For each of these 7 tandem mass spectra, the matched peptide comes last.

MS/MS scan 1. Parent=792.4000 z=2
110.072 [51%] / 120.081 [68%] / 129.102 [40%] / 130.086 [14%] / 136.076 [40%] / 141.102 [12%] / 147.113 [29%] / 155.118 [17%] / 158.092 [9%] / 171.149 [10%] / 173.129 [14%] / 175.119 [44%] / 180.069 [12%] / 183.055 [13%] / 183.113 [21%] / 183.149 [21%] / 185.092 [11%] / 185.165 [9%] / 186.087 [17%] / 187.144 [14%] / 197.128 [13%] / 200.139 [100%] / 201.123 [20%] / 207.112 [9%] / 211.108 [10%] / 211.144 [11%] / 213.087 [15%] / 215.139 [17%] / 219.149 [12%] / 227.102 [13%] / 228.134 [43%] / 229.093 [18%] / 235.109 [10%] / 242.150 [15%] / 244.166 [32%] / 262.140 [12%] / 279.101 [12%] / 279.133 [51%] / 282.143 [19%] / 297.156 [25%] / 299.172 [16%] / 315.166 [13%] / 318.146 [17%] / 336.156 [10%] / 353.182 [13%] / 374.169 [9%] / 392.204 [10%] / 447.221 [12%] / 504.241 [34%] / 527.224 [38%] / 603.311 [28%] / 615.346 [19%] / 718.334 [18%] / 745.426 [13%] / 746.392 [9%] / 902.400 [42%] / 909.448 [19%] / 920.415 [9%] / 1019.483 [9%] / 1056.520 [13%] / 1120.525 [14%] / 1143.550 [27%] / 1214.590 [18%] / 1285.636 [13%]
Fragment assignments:
m/z 175.119: y1+
m/z 615.346: y5+
m/z 746.392: y6+
m/z 909.448: y7+
m/z 1056.520: y8+
m/z 1143.550: y9+
m/z 1214.590: y10+
m/z 1285.636: y11+
m/z 186.087: b2+
m/z 299.172: b3+
m/z 282.143: b3-NH3+
m/z 353.182: b4-NH3+
m/z 158.092: a2+
m/z 242.150: internal GLA
m/z 120.081: imm. F
m/z 136.076: imm. Y
Best hit: QGLAASFYMPETIR
Estimated confidence: 99%
Other candidates: none
Elemental formula: C71H110N18O21S; Theoretical neutral mass: 1582.7814 Da; Mass error: +2.6 ppm; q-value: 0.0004; Protein's organism: Spodoptera frugiperda

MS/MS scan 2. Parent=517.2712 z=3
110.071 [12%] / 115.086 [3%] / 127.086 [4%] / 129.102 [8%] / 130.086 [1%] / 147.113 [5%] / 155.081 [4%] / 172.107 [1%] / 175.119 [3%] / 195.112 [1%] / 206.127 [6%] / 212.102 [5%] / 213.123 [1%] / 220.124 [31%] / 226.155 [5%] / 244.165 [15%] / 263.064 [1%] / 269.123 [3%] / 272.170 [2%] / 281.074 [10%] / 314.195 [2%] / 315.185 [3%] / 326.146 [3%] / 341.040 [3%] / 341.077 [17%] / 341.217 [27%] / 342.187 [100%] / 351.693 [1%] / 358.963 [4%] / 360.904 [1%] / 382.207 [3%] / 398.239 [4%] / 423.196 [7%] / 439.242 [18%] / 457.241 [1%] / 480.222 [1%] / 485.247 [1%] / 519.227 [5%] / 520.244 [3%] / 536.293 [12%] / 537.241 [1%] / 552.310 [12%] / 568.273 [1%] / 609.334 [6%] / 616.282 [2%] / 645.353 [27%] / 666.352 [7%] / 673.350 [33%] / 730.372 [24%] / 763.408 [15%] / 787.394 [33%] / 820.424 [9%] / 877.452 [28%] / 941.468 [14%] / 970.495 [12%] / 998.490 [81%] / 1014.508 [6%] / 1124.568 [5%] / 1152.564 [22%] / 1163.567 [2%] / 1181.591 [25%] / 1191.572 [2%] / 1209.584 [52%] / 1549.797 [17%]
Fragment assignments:
m/z 147.113: y1+
m/z 244.165: y2+
m/z 763.408: y6+
m/z 382.207: y6++
m/z 877.452: y7+
m/z 439.242: y7++
m/z 1014.508: y8+
m/z 212.102: b2+
m/z 423.196: b4+
m/z 536.293: b5+
m/z 673.350: b6+
m/z 787.394: b7+
m/z 129.102: y1-H2O+
m/z 130.086: y1-NH3+
m/z 226.155: y2-H2O+
m/z 1549.797: parent+
m/z 110.071: imm. H
Best hit: NPPNIHNFIQMPK
Estimated confidence: 99%
Other candidates: none
Elemental formula: C70H108N20O18S; Theoretical neutral mass: 1548.7871 Da; Mass error: +3.0 ppm; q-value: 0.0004

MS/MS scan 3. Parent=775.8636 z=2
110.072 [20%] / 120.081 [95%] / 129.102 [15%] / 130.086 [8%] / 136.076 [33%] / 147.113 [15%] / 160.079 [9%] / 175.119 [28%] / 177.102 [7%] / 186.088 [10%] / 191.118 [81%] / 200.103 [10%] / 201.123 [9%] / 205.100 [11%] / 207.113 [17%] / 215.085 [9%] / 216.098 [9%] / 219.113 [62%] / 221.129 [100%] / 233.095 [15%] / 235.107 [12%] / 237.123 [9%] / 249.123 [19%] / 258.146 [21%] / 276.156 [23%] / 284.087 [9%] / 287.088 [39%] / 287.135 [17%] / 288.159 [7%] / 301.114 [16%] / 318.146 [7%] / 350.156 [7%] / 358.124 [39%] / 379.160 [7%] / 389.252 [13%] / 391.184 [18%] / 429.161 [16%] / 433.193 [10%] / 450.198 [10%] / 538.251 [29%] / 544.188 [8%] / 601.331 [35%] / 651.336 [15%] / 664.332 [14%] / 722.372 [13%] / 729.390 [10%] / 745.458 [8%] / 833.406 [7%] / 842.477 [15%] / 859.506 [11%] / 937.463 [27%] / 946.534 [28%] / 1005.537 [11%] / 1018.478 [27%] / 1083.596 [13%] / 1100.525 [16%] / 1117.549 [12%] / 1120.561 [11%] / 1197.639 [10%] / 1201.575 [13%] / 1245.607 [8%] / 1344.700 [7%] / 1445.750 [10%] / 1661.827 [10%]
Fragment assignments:
m/z 147.113: y1+
m/z 276.156: y2+
m/z 391.184: y3+
m/z 538.251: y4+
m/z 651.336: y5+
m/z 722.372: y6+
m/z 937.463: y8+
m/z 1100.525: y9+
m/z 1201.575: y10+
m/z 219.113: b2+
m/z 350.156: b3+
m/z 129.102: y1-H2O+
m/z 130.086: y1-NH3+
m/z 258.146: y2-H2O+
m/z 833.406: y7-NH3+
m/z 433.193: b4-H2O+
m/z 191.118: a2+
m/z 200.103: internal QA
m/z 205.100: internal MT-CO
m/z 215.085: internal MT-H2O
m/z 216.098: internal SQ
m/z 233.095: internal MT
m/z 287.135: internal SQA
m/z 379.160: internal YSQ
m/z 450.198: internal YSQA
m/z 120.081: imm. F
m/z 136.076: imm. Y
Best hit: AFMTYSQALFDEK
Estimated confidence: 99%
Other candidates: none
Elemental formula: C71H103N15O22S; Theoretical neutral mass: 1549.7123 Da; Mass error: +0.2 ppm; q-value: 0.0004; Protein's organism: Spodoptera frugiperda

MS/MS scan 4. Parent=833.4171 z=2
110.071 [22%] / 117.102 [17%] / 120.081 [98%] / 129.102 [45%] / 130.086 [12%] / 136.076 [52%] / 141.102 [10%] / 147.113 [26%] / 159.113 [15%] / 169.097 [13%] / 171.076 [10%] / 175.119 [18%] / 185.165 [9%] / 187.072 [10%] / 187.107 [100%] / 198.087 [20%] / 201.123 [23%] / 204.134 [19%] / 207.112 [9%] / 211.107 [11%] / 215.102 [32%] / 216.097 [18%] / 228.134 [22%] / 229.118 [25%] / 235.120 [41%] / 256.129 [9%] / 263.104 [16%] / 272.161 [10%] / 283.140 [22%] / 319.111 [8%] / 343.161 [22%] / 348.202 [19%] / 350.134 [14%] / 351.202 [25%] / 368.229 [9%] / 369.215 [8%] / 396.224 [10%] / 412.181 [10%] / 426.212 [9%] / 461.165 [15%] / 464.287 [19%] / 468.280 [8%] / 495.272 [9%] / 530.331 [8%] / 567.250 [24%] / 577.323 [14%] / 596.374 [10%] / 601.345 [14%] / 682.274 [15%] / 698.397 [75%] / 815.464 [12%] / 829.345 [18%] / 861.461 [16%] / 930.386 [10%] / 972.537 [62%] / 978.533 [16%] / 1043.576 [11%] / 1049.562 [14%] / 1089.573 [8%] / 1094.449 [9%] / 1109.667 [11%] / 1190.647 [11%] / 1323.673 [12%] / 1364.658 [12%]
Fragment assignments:
m/z 147.113: y1+
m/z 204.134: y2+
m/z 351.202: y3+
m/z 464.287: y4+
m/z 601.345: y5+
m/z 698.397: y6+
m/z 861.461: y7+
m/z 1089.573: y9+
m/z 1323.673: y11+
m/z 215.102: b2+
m/z 343.161: b3+
m/z 129.102: y1-H2O+
m/z 130.086: y1-NH3+
m/z 412.181: b4-H2O+
m/z 187.107: a2+
m/z 198.087: internal QS-H2O
m/z 201.123: internal DL-CO
m/z 216.097: internal QS
m/z 228.134: internal VQ
m/z 229.118: internal DL
m/z 235.120: internal PH
m/z 263.104: internal FD
m/z 348.202: internal PHL
m/z 350.134: internal SFD
m/z 495.272: internal PHLF
m/z 110.071: imm. H
m/z 120.081: imm. F
m/z 136.076: imm. Y
Best hit: DVQSFDLYPHLFGK
Estimated confidence: 99%
Other candidates: none
Elemental formula: C79H112N18O22; Theoretical neutral mass: 1664.8199 Da; Mass error: -0.1 ppm; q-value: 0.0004

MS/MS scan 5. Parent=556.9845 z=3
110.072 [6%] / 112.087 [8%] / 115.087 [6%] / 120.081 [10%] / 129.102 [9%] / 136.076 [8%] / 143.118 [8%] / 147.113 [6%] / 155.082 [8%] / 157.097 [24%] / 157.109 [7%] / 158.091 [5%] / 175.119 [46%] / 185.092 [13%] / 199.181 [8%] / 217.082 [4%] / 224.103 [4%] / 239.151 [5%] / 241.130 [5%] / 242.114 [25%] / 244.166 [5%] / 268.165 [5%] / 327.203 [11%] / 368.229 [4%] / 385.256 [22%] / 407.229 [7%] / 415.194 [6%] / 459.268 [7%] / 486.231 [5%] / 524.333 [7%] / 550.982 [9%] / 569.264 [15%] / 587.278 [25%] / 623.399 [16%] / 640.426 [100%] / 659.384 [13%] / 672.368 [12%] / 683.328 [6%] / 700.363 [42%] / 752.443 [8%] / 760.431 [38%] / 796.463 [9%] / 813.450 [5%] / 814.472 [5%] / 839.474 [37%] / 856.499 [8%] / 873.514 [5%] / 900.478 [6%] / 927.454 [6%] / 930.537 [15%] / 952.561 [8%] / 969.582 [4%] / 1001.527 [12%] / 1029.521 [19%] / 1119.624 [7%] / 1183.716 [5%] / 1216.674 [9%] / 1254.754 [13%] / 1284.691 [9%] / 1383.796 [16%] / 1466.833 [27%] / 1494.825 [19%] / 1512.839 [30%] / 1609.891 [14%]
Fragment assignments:
m/z 175.119: y1+
m/z 385.256: y3+
m/z 640.426: y5+
m/z 856.499: y7+
m/z 969.582: y8+
m/z 1183.716: y10+
m/z 1254.754: y11+
m/z 1383.796: y12+
m/z 1512.839: y13+
m/z 415.194: b3+
m/z 486.231: b4+
m/z 587.278: b5+
m/z 700.363: b6+
m/z 813.450: b7+
m/z 407.229: b7++
m/z 900.478: b8+
m/z 1029.521: b9+
m/z 1284.691: b11+
m/z 1494.825: b13+
m/z 157.109: y1-H2O+
m/z 158.091: y1-NH3+
m/z 368.229: y3-NH3+
m/z 524.333: y4-NH3+
m/z 623.399: y5-NH3+
m/z 752.443: y6-NH3+
m/z 839.474: y7-NH3+
m/z 952.561: y8-NH3+
m/z 569.264: b5-H2O+
m/z 672.368: a6+
m/z 1001.527: a9+
m/z 1466.833: a13+
m/z 550.982: parent-H2O+++
m/z 217.082: internal SE
m/z 112.087: imm. R-NH3
Best hit: REEATLISEVRPLR
Estimated confidence: 99%
Other candidates: none
Elemental formula: C71H125N23O23; Theoretical neutral mass: 1667.9319 Da; Mass error: -0.1 ppm; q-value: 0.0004

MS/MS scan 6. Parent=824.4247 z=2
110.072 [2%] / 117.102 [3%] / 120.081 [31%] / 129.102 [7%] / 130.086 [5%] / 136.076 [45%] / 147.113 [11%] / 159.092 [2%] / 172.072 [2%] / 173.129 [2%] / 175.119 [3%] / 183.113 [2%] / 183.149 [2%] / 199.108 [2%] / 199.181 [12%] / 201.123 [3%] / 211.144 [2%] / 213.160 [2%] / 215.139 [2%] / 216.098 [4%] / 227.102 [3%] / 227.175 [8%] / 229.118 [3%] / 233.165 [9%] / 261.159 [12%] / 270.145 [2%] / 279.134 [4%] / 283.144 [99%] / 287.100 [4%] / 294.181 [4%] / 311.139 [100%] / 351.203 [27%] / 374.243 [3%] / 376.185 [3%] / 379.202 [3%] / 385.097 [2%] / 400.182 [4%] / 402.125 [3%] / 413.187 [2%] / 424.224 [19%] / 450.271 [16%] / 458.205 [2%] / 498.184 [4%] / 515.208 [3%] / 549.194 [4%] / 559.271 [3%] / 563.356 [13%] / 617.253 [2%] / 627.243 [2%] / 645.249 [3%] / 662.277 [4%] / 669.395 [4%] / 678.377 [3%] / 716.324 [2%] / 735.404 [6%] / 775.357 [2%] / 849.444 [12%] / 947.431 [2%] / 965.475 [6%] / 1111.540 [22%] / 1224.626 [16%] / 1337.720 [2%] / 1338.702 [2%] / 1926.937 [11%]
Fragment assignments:
m/z 147.113: y1+
m/z 294.181: y2+
m/z 351.203: y3+
m/z 450.271: y4+
m/z 563.356: y5+
m/z 678.377: y6+
m/z 735.404: y7+
m/z 849.444: y8+
m/z 1111.540: y10+
m/z 1224.626: y11+
m/z 1337.720: y12+
m/z 311.139: b2+
m/z 424.224: b3+
m/z 129.102: y1-H2O+
m/z 130.086: y1-NH3+
m/z 283.144: a2+
m/z 172.072: internal NG
m/z 199.181: internal IL-CO
m/z 201.123: internal DL-CO
m/z 213.160: internal LV
m/z 227.175: internal IL
m/z 229.118: internal DL
m/z 233.165: internal FI-CO
m/z 261.159: internal FI
m/z 287.100: internal DNG
m/z 374.243: internal FIL
m/z 376.185: internal LFD
m/z 400.182: internal NGDL
m/z 402.125: internal DNGD
m/z 120.081: imm. F
m/z 136.076: imm. Y
Best hit: YFILFDNGDLVGFK
Estimated confidence: 99%
Other candidates: none
Elemental formula: C81H114N16O21; Theoretical neutral mass: 1646.8344 Da; Mass error: +0.2 ppm; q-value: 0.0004

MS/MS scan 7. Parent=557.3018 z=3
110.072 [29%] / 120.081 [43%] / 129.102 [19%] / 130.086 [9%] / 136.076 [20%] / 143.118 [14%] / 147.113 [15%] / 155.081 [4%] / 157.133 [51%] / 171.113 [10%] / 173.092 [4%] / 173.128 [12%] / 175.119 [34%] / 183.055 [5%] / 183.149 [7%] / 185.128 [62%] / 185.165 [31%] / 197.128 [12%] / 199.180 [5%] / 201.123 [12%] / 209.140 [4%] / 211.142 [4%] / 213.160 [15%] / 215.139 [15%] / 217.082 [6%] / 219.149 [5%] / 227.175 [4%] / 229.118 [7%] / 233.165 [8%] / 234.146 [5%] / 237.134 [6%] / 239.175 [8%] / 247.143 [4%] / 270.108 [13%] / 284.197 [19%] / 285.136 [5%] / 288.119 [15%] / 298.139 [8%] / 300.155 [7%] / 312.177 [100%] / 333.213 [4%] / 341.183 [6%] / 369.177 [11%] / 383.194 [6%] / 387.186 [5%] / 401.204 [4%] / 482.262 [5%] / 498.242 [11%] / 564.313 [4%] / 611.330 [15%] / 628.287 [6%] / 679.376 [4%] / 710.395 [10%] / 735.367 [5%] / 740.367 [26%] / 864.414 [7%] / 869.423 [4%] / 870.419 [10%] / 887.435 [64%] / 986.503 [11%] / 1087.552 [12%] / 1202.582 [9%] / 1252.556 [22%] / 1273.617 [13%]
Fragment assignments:
m/z 175.119: y1+
m/z 312.177: y2+
m/z 498.242: y4+
m/z 740.367: y6+
m/z 887.435: y7+
m/z 986.503: y8+
m/z 1087.552: y9+
m/z 1202.582: y10+
m/z 1273.617: y11+
m/z 185.128: b2+
m/z 284.197: b3+
m/z 869.423: y7-H2O+
m/z 157.133: a2+
m/z 143.118: internal AV-CO
m/z 171.113: internal AV
m/z 173.128: internal TV-CO
m/z 185.165: internal VI-CO
m/z 201.123: internal TV
m/z 213.160: internal VI
m/z 217.082: internal DT
m/z 219.149: internal VF-CO
m/z 247.143: internal VF
m/z 270.108: internal ADT-H2O
m/z 288.119: internal ADT
m/z 300.155: internal IAD
m/z 387.186: internal ADTV
m/z 401.204: internal IADT
m/z 110.072: imm. H
m/z 120.081: imm. F
Best hit: LAVIADTVFIEADHR
Estimated confidence: 98%
Other candidates: none
Elemental formula: C75H120N20O23; Theoretical neutral mass: 1668.8835 Da; Mass error: +0.0 ppm; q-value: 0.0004

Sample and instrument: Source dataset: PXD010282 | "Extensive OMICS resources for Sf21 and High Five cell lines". Species in the dataset: Spodoptera frugiperda and Trichoplusia ni. Digestion enzyme: trypsin. Processing: isotope clusters collapsed and converted to charge 1; other peaks left as measured.